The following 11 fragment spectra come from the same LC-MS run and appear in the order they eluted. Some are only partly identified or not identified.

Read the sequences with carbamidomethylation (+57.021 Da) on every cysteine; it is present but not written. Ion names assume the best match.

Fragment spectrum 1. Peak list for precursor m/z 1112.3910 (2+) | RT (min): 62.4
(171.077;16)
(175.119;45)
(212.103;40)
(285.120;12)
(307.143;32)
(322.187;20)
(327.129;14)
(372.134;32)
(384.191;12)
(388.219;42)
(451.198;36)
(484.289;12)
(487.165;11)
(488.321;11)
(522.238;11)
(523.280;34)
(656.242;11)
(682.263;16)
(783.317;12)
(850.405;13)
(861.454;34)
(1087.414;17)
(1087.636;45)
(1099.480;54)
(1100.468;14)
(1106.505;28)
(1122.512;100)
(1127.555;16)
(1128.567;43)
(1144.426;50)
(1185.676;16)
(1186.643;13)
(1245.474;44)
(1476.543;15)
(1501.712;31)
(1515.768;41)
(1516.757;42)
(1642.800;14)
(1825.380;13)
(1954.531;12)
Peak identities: y11 at 1144.426, y12 at 1245.474, y4 at 451.198, int. PNC at 372.134, y2 at 307.143, y10 at 1087.414, y6 at 682.263, y14 at 1476.543, int. DPN at 327.129, y7 at 783.317, int. DPNC at 487.165, y5 at 522.238
Shortlist:
1. [Carbamyl]-MDPNCSCATGGSCTCAGSCK - 90%
Modified residues: carbamylation on the N-terminus; Molecular formula: C79H130N28O35S6; Calculated mass: 2222.7578 Da; Species: Homo sapiens; Measured neutral mass: 2222.767 Da; Order not fixed by the main ion series: M1-S6, C7-A8, G11-C13, G17-S18, C19-K20

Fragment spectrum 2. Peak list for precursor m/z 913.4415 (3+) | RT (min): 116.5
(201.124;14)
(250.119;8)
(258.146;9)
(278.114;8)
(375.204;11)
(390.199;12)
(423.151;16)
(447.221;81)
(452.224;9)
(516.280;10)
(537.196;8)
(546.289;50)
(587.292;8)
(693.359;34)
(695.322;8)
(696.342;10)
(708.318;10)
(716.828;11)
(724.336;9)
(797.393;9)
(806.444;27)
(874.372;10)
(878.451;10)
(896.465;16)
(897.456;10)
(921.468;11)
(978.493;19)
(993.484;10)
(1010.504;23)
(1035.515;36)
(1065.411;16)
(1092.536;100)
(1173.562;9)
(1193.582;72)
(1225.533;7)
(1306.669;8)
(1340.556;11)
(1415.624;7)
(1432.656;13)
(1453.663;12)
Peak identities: y11 at 1092.536, y4 at 447.221, y12 at 1193.582, y5 at 546.289, y10 at 1035.515, y6 at 693.359, y7 at 806.444, b9 at 1010.504, y9 at 978.493, int. YGSD at 423.151, b8 at 896.465, b2 at 201.124, b13 at 1432.656, y3 at 390.199, y8 at 921.468, b13^2 at 716.828, b6 at 696.342, b13-NH3^2 at 708.318, b8-H2O at 878.451, b9-NH3 at 993.484, b7 at 797.393, b10 at 1173.562, y2-H2O at 258.146, int. HTVN at 452.224, int. NY at 278.114, b10^2 at 587.292, int. NY-CO at 250.119, y13 at 1306.669, b13-NH3 at 1415.624
Shortlist:
1. ISN[Deamidated]SRHTVNYGSDLTGGGDLFVGNEK - 85%
2. ISNSR[Deamidated]HTVNYGSDLTGGGDLFVGNEK - 10%
Modified residues: deamidation on N3; Molecular formula: C116H180N34O43; Calculated mass: 2737.2944 Da; Species: Homo sapiens; Measured neutral mass: 2737.303 Da; Order not fixed by the main ion series: I1-S2, N3-H6, G11-D13, N24-K26

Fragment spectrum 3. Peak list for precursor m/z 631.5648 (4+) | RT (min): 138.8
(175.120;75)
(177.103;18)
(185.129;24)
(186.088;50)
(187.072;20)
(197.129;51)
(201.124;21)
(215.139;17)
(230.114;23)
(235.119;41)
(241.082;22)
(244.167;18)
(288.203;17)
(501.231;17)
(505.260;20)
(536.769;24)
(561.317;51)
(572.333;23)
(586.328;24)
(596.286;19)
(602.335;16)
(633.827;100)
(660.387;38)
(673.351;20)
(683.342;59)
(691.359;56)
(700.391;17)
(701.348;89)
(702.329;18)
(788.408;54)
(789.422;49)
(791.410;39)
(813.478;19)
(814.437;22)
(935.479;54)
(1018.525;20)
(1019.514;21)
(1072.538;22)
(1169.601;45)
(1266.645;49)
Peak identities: y11^2 at 633.827, b6 at 701.348, y1 at 175.120, b6-H2O at 683.342, y8 at 935.479, y7 at 788.408, int. GQ at 186.088, y11 at 1266.645, y10 at 1169.601, int. PH at 235.119, y9^2 at 536.769, int. AL at 185.129, y9 at 1072.538, b7 at 814.437, int. TV at 201.124, a6 at 673.351, int. EG at 187.072, b4 at 501.231, y6 at 602.335
Shortlist:
1. KNEETVLEGQEPPHFWEALGGR - 90%
Modified residues: none; Molecular formula: C112H167N31O36; Calculated mass: 2522.2190 Da; Species: Homo sapiens; Measured neutral mass: 2522.230 Da; Order not fixed by the main ion series: K1-E4, T5-V6, E8-E11, E17-G21

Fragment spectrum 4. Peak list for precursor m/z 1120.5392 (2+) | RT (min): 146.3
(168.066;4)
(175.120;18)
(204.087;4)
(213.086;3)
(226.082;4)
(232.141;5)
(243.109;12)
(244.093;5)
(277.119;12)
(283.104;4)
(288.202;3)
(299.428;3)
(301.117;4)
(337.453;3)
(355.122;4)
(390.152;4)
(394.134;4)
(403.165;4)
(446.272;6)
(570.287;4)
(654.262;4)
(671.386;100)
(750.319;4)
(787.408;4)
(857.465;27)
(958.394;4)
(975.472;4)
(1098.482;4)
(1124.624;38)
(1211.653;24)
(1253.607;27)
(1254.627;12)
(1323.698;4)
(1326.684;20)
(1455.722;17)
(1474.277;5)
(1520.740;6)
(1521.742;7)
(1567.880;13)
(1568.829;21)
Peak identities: y7 at 671.386, y11 at 1124.624, y8 at 857.465, y12 at 1211.653, y15 at 1568.829, y13 at 1326.684, y1 at 175.120, y14 at 1455.722, b2 at 243.109, y4 at 446.272, int. DGQ at 301.117, b2-NH3 at 226.082, b3-NH3 at 355.122, y2 at 288.202
Shortlist:
1. NQQ[Deamidated]DGQLEDSPGLWPGAGTIR - 40%
2. NQQDGQLEDSPGLWPGAGTIR at M+1 - 25%
3. N[Deamidated]QQDGQLEDSPGLWPGAGTIR - 15%
4. NQ[Deamidated]QDGQLEDSPGLWPGAGTIR - 10%
Species: Homo sapiens; Measured neutral mass: 2239.064 Da

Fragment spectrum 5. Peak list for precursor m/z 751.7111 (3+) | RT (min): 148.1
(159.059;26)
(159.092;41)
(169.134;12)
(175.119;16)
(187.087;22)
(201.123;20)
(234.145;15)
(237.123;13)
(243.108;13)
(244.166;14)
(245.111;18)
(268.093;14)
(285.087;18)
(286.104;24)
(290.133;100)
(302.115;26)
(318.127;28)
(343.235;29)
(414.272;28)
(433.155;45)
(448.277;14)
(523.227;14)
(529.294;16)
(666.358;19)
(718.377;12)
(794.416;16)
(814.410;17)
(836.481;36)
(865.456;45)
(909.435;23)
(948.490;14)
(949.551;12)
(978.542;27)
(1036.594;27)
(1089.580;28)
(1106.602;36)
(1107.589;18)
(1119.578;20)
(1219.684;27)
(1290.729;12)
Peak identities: a2 at 290.133, y8 at 865.456, b3 at 433.155, immonium W at 159.092, y10 at 1106.602, y3 at 343.235, b2 at 318.127, y4 at 414.272, y10-NH3 at 1089.580, y9 at 978.542, y11 at 1219.684, int. WD at 302.115, int. LS at 201.123, y6 at 666.358, y5 at 529.294, y7 at 794.416, int. NQ at 243.108, y12 at 1290.729
Shortlist:
1. MWDLSSNQAIQIAQHDAPVK at M+1 - 90%
Modified residues: none; Molecular formula: C98H154N28O31S; Calculated mass: 2251.1056 Da; Species: Homo sapiens; Measured neutral mass: 2252.111 Da (M+1 peak); Order not fixed by the main ion series: M1-W2, L4-Q8, P18-K20

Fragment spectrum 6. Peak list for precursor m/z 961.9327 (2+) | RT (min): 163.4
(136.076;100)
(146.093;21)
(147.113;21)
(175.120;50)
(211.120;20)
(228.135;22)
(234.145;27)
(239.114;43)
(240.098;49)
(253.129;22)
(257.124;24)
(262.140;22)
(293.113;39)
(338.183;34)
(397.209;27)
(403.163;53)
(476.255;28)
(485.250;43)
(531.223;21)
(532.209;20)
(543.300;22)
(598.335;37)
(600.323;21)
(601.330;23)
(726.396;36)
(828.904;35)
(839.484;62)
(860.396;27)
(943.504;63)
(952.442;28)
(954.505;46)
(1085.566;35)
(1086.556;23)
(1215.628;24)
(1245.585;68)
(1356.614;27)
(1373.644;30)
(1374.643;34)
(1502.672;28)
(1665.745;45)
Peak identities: immonium Y at 136.076, y9 at 1245.585, y6 at 839.484, b3-NH3 at 403.163, y1 at 175.120, b2-NH3 at 240.098, y7 at 954.505, y12 at 1665.745, y3 at 485.250, b2-H2O at 239.114, int. YE at 293.113, y4 at 598.335, y5 at 726.396, y8 at 1085.566, y10+i at 1374.643, y2 at 338.183, y10 at 1373.644, precursor-H2O^2 at 952.442, y11 at 1502.672, y10-NH3 at 1356.614, b2 at 257.124, b4-H2O at 531.223, b4-NH3 at 532.209
Shortlist:
1. QQYEQCMDLQLFYR at M+1 - 90%
Modified residues: only the fixed ones; Molecular formula: C84H124N22O26S2; Calculated mass: 1920.8499 Da; Species: Homo sapiens; Measured neutral mass: 1921.851 Da (M+1 peak); Order not fixed by the main ion series: none

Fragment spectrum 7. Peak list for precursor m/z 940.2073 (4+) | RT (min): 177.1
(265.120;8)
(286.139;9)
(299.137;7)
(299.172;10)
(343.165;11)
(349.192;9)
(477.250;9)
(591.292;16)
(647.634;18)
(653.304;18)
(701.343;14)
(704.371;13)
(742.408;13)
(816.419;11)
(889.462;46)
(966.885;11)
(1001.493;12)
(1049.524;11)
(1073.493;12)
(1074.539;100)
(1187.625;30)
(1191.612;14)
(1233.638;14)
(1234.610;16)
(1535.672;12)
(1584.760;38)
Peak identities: y10 at 1074.539, y8 at 889.462, y11 at 1187.625, y5 at 591.292, y6 at 704.371, int. GLQ at 299.172, y3 at 349.192, int. N[Deamidated]LG at 286.139, y4 at 477.250
Shortlist:
1. VVPEN[Deamidated]LGLQEGTHELCYNTACALIGQGQLNQAMK - 20%
2. VVPENLGLQEGTHELCYN[Deamidated]TACALIGQGQLNQAMK - 20%
3. VVPENLGLQ[Deamidated]EGTHELCYNTACALIGQGQLNQAMK - 15%
Measured neutral mass: 3756.800 Da

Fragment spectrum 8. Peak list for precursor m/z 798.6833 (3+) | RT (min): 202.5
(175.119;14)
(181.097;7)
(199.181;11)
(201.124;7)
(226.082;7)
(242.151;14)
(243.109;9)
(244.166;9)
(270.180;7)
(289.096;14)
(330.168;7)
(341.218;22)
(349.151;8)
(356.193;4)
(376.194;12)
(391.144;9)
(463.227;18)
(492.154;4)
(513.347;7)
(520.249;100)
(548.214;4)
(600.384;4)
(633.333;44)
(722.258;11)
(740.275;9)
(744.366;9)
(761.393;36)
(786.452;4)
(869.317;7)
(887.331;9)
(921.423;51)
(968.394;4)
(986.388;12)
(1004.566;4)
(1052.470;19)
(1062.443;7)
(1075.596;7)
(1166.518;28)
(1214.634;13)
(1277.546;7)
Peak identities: y5 at 520.249, y8 at 921.423, y6 at 633.333, y7 at 761.393, y10 at 1166.518, int. VLQ at 341.218, y9 at 1052.470, y4 at 463.227, int. LQ at 242.151, y1 at 175.119, int. CQ at 289.096, y3 at 376.194, b8 at 986.388, b6-H2O at 740.275, y7-NH3 at 744.366, b7 at 887.331, int. QN at 243.109, b7-H2O at 869.317, y11-NH3 at 1277.546, int. TEV at 330.168, b4-H2O at 492.154, int. LQN at 356.193
Shortlist:
1. EGYCFTEVLQNMCQIGSSNR at M+1 - 90%
Modified residues: only the fixed ones; Molecular formula: C98H153N29O35S3; Calculated mass: 2392.0246 Da; Species: Homo sapiens; Measured neutral mass: 2393.028 Da (M+1 peak); Order not fixed by the main ion series: E1-E7, L9-Q10, S18-N19

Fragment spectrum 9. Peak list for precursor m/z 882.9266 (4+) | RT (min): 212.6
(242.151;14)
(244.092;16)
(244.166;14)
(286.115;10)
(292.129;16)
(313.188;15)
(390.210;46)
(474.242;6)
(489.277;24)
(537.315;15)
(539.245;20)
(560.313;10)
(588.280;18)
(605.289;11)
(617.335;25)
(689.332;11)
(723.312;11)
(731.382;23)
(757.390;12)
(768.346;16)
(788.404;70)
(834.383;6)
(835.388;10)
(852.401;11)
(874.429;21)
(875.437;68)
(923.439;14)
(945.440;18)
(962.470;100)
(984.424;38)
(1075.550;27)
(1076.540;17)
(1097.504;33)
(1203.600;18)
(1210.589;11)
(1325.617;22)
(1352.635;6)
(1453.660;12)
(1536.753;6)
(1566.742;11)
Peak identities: y10 at 962.470, y8 at 788.404, y9 at 875.437, y3 at 390.210, y11 at 1075.550, y6 at 617.335, y4 at 489.277, y7 at 731.382, y10-NH3 at 945.440, y13 at 1203.600, b6 at 588.280, int. DQ at 244.092, int. LQ at 242.151, b9 at 923.439, b8 at 852.401, b7 at 689.332, y5 at 560.313, y16 at 1536.753, b13 at 1352.635, b8-H2O at 834.383
Shortlist:
1. MTGGLQTYASDQVQNN[Deamidated]GLIDAFGALSSGNGAVSQR - 50%
2. MTGGLQTYASDQVQNNGLIDAFGALSSGNGAVSQR at M+1 - 25%
3. MTGGLQTYASDQVQN[Deamidated]NGLIDAFGALSSGNGAVSQR - 10%
4. MTGGLQTYASDQVQ[Deamidated]NNGLIDAFGALSSGNGAVSQR - 5%
Species: Homo sapiens; Measured neutral mass: 3527.677 Da
Likely co-fragmented peptide: QALQDLLSEYMGNAGR, 2+, precursor 883.43. Ions: b3 at 313.188, y5 at 474.242, y6 at 605.289, y7 at 768.346, y9 at 984.424, y10 at 1097.504, y11 at 1210.589, y12 at 1325.617

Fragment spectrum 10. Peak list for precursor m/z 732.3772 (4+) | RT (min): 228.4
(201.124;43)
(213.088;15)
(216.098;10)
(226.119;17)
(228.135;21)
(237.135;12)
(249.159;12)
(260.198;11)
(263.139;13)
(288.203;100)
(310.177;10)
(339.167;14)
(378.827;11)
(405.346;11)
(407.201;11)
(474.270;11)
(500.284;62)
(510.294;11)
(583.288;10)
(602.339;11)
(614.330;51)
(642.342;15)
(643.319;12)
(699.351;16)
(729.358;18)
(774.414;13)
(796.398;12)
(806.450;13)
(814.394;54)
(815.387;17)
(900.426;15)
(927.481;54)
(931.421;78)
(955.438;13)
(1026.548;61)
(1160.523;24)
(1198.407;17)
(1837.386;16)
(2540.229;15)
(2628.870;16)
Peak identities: y2 at 288.203, y8 at 931.421, y4 at 500.284, b9 at 1026.548, b8 at 927.481, b7 at 814.394, y5 at 614.330, int. LS at 201.124, y10 at 1160.523, int. VQ at 228.135, y6 at 729.358, int. PD at 213.088, b7-H2O at 796.398, b3-NH3 at 310.177
Shortlist:
1. KPTETQELVQQVLSLATQDSDNPDLR at M+1 - 90%
Modified residues: none; Molecular formula: C123H205N35O47; Calculated mass: 2924.4727 Da; Species: Homo sapiens; Measured neutral mass: 2925.480 Da (M+1 peak); Order not fixed by the main ion series: K1-E7, Q10-A16, T17-Q18, D19-S20, P23-D24, L25-R26

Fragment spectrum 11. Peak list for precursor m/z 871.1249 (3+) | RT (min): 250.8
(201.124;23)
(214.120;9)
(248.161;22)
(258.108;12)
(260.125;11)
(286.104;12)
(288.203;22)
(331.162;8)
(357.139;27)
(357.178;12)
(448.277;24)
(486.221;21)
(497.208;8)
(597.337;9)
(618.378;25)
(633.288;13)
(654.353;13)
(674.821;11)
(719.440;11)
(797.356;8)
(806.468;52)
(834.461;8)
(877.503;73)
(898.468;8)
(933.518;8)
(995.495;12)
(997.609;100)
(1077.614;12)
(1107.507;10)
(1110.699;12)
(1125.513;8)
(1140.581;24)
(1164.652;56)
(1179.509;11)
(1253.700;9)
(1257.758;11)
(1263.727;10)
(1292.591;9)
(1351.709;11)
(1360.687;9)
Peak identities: y9 at 877.503, y12 at 1164.652, y8 at 806.468, b4-H2O at 357.139, y6 at 618.378, y4 at 448.277, int. LS at 201.124, y2 at 248.161, y11 at 1077.614, b3-H2O at 286.104, b14^2 at 674.821, int. STA at 260.125, y7 at 719.440, y13 at 1263.727, int. STAA at 331.162
Shortlist:
1. DSTAASRATTLSN[Deamidated]AVSSLASTGLSLTK - 55%
2. DSTAASRATTLSNAVSSLASTGLSLTK at M+1 - 35%
Species: Homo sapiens; Measured neutral mass: 2610.353 Da

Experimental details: The sample analysed here came from Homo sapiens. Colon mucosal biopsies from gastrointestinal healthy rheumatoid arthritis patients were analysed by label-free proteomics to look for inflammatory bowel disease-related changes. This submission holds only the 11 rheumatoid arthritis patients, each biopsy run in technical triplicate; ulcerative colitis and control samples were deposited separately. Experimental condition: material: colon mucosa biopsy; clinical group: rheumatoid arthritis, gastrointestinal healthy; method: label-free LC-MS/MS, Q Exactive Plus, positive DDA. Digested with trypsin. Fragment ions were generated by HCD.